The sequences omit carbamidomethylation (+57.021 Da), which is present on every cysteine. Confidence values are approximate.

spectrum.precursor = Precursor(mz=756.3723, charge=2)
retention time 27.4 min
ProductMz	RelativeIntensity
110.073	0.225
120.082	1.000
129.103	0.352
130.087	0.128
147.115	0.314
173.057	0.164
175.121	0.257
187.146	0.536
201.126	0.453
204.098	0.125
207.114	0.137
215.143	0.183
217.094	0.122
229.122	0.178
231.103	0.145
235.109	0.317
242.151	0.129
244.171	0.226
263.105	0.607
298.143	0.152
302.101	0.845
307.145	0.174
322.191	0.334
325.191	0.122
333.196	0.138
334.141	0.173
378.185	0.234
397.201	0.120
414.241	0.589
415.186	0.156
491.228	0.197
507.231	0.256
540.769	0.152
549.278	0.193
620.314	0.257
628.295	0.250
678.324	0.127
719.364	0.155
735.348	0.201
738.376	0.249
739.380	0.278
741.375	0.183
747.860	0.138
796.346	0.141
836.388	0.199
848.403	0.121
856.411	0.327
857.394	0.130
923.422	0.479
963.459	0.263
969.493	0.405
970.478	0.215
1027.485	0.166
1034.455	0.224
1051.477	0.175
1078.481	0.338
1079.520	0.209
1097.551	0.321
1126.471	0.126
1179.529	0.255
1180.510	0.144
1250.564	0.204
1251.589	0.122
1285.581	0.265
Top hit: DGEIQLDLHSCPK (very strong, 99%)
Monoisotopic mass: 1510.7086 Da
Error: +14.2 ppm
Explained intensity: 30%
Bonds covered: 10 of 12
Protein match: Beta-1-syntrophin (SNTB1, Q13884)
Organism: Homo sapiens
Neutral mass: 1510.730 Da
Stretches of unproven order: D1-G2, S10-C11
What each peak is:
* 302.101 = b3
* 969.493 = y8
* 129.103 = y1-H2O
* 856.411 = y7
* 1097.551 = y9
* 147.115 = y1
* 628.295 = y5
* 244.171 = y2
* 110.073 = imm H
* 1250.564 = b11-H2O
* 491.228 = y4
* 549.278 = y9 2+
* 741.375 = y6
* 173.057 = b2
* 415.186 = b4
* 540.769 = y9-NH3 2+
* 747.860 = parent-NH3 2+
* 130.087 = y1-NH3

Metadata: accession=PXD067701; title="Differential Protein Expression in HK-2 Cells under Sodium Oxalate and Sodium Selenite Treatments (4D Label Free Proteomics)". The sample under study is from Homo sapiens. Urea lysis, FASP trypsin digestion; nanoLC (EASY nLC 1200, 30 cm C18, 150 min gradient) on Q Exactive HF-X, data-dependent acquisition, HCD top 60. The sample: strain: HK-2; material: cells; treatment: sodium oxalate. Digestion was done with trypsin. Fragmented using HCD.